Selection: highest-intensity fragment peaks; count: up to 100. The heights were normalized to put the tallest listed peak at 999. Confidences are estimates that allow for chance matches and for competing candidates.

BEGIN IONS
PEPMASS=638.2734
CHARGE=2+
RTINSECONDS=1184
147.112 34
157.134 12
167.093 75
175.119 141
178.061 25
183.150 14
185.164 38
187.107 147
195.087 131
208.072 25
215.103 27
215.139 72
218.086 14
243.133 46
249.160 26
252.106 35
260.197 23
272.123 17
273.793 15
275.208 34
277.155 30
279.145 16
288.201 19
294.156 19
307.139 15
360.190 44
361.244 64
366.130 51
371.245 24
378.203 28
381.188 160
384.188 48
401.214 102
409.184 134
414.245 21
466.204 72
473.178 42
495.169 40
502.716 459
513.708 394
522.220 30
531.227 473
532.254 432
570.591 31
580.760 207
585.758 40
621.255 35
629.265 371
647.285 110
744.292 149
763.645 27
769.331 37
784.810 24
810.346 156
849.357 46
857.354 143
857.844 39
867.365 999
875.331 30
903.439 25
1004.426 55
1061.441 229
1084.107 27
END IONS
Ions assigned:
mz,ion
167.093,internal GH-CO
175.119,y1
187.107,a2
195.087,internal GH
215.103,b2
252.106,internal GHG
272.123,b3
294.156,internal VGH
381.188,a4
384.188,y3-NH3
401.214,y3
409.184,b4
466.204,b5
473.178,internal HGYD
502.716,y8++
522.220,y9-H2O++
531.227,y9++
532.254,y4
580.760,y10++
629.265,b6
647.285,y5
744.292,b7
810.346,y6
849.357,y7-H2O
867.365,y7
875.331,b8
1004.426,y8
1061.441,y9
Leading candidate: DVGHGYDMPER (0.99)
Mods: none
Molecular formula: C53H78N16O19S
Mass error: -2.1 ppm
Explained intensity: 76%
Measured neutral mass: 1274.532 Da

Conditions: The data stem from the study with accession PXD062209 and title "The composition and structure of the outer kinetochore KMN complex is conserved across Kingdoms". Material from Arabidopsis thaliana was analysed. Sample conditions: material: cell suspension culture; extract: GSrhino affinity purification, on-bead digest. Proteins were subjected to digestion with trypsin. Run on Q Exactive.